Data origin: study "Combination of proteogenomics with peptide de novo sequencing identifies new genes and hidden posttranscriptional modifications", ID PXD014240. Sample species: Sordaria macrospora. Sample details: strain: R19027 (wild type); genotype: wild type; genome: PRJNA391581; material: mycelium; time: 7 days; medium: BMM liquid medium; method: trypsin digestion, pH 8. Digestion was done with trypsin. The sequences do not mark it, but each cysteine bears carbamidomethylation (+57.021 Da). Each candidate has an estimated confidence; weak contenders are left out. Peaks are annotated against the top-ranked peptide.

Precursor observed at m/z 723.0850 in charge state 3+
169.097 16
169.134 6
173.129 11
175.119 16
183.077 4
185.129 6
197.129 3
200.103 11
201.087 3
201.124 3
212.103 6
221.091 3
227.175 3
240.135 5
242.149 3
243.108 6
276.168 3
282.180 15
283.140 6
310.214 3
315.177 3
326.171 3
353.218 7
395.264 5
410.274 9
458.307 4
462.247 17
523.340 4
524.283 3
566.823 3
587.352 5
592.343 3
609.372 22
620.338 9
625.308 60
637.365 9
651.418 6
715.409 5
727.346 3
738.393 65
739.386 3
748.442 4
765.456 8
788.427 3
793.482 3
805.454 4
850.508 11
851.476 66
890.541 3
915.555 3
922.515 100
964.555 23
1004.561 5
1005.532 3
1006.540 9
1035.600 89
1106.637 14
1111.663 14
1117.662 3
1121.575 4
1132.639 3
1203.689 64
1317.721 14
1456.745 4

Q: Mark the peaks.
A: y1 +R (175.119), y2 +T (276.168), y3 +W (462.247), y4 +Y (625.308), y5 +I (738.393), y6 +L (851.476), y7 +A (922.515), y8 +L (1035.600), y9 +A (1106.637), y10 +P (1203.689), y11 +N (1317.721), b2 +AQ (200.103), b6 (609.372), b8 +LQ (850.508), b9 +N (964.555), b11 +PA (1132.639), b11(2+) (566.823), b2-17 (183.077), b5-17(2+) (240.135), b6-17 (592.343), b7-17(2+) (353.218), int. PA (169.097), int. AL (185.129), int. NP (212.103), int. LL (227.175), int. LQ (242.149), int. QN (243.108), int. PAL (282.180), int. NPA (283.140), int. PALL (395.264), int. KPAL (410.274), int. PALLQN (637.365)

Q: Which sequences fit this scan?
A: AQKPALLQNPALALIYWTR
ID confidence: 99%

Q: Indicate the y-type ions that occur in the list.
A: y1, y2, y3, y4, y5, y6, y7, y8, y9, y10 and y11.

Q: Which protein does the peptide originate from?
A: Ubiquitin-protein ligase Sel1/Ubx2 (SMACR_05791, A0A8S8ZJQ2), residues 573 to 591.

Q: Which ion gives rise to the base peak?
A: mz=922.515; ion=y7; description=the last 7 residues (ALIYWTR), charge 1+

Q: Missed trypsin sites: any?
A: The peptide contains none.